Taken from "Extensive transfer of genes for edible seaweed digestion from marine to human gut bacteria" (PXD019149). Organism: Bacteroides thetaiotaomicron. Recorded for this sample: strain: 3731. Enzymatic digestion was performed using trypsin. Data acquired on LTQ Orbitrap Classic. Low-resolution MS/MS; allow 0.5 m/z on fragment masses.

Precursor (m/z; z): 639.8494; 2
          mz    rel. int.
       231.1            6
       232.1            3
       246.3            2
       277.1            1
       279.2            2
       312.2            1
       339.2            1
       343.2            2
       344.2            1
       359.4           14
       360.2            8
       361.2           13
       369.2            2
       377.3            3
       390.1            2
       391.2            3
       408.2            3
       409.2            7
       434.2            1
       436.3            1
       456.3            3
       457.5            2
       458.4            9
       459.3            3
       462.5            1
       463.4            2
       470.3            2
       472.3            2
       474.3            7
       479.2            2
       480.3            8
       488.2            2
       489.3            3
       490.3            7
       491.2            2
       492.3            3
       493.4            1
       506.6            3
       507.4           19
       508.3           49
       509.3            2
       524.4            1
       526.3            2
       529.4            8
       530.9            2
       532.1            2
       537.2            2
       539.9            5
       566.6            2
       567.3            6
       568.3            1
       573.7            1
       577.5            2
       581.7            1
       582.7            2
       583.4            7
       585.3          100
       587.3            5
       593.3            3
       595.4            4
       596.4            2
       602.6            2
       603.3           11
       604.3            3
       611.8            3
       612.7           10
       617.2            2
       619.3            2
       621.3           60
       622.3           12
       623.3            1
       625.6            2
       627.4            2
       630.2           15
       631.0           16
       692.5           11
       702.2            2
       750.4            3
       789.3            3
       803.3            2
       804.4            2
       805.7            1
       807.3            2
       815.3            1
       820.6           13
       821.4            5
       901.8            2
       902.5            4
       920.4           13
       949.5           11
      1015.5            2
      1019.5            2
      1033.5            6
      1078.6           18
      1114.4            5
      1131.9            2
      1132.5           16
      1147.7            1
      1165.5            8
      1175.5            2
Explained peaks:
y2: 246.3
y3: 359.4
y4: 458.4
y5: 529.4
y6: 692.5
y7: 820.6
y8: 949.5
y9: 1078.6
y9++: 539.9
y10: 1165.5
y10++: 583.4
b5: 587.3
b6: 750.4
b8: 920.4
b9: 1033.5
b10: 1132.5
b7-H2O: 803.3
b8-H2O: 902.5
precursor-H2O++: 631.0
Possible identities:
* ISEEQYAVLVK	high, 99%
Share of listed intensity explained: 27%
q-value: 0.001
From protein: Translation initiation factor IF-2 (infB, Q8A2A1)
Position in protein: 38-48
Species: Bacteroides thetaiotaomicron
Order not shown by the fragments: none